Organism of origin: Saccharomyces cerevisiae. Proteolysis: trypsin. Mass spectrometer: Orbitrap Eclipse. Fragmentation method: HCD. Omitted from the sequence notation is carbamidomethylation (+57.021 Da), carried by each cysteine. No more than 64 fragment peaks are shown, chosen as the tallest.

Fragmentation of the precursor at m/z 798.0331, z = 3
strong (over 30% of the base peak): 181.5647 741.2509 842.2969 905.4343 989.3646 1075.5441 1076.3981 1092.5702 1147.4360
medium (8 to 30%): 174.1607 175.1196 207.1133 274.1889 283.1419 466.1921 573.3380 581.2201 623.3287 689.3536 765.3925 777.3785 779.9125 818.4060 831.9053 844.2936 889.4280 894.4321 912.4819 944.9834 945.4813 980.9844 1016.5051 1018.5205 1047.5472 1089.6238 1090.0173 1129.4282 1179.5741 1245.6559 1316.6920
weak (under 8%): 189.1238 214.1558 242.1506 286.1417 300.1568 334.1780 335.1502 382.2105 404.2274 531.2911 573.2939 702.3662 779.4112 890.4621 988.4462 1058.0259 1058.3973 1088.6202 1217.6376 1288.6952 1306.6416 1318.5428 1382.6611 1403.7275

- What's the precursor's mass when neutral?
  Applying (m/z − 1.00728) × 3 yields 2391.077 Da.

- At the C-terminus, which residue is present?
  Residue: arginine (R).

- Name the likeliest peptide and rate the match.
  TSEVRPELYK[Acetyl]ASFTCDMCR
Probability correct: 0.99

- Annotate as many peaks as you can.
  842.2969 (y6), 1076.3981 (y8), 1147.4360 (y9), 1075.5441 (b9), 741.2509 (y5), 989.3646 (y7), 175.1196 (y1), 912.4819 (b8), 1245.6559 (b10), 466.1921 (y3), 623.3287 (b10^2), 1316.6920 (b11), 581.2201 (y4), 1047.5472 (a9), 1129.4282 (y9-18), 242.1506 (int. K[Acetyl]A), 1403.7275 (b12), 334.1780 (int. YK[Acetyl]), 335.1502 (y2), 1288.6952 (a11), 214.1558 (int. K[Acetyl]A-28), 1058.3973 (y8-18), 702.3662 (b12^2), 988.4462 (y15^2)

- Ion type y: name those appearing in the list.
  y1, y2, y3, y4, y5, y6, y7, y8, y9 and y15.

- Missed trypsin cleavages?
  No.

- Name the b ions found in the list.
  b8, b9, b10, b11 and b12.